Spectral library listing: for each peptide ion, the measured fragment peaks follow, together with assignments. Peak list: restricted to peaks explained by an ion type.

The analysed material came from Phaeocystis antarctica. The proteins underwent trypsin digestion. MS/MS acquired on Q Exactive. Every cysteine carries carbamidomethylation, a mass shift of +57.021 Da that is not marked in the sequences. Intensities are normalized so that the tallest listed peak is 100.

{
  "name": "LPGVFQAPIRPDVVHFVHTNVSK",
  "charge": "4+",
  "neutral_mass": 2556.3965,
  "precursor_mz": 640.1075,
  "mz_array": [183.1481,211.1427,216.1335,234.1432,239.1117,254.1477,268.1643,276.1319,304.1631,343.1820,401.2159,452.2199,534.7814,548.3005,579.3215,611.8306,612.0816,612.3331,612.5835,667.3490,682.0366,682.3666,685.3595,713.3971,731.0599,764.0809,783.0878,784.4229,815.4376,923.0067,931.4922,958.5200,1022.5411,1096.0842],
  "intensity_array": [42,29,10,51,11,66,13,42,10,12,13,12,10,32,9,40,38,100,39,11,14,22,64,9,60,12,42,47,27,40,51,39,10,12],
  "ion": ["a(2)","b(2)","y(2)-H2O","y(2)","int(HT)","int(PGV)","b(3)","int(FQ)","int(GVF)","y(6)²⁺","int(PGVF)","int(VHTN)","y(9)²⁺","y(5)","int(PIRPD)","y(22)⁴⁺","y(22)⁴⁺ M+1","y(22)⁴⁺ M+2","y(22)⁴⁺ M+3","y(6)-H2O","y(18)³⁺","y(18)³⁺ M+1","y(6)","b(7)","y(19)³⁺","y(20)³⁺","y(21)³⁺","y(7)","y(22)³⁺","y(16)²⁺","y(8)","y(17)²⁺","y(18)²⁺","y(19)²⁺"]
}
Chance of being right: 0.99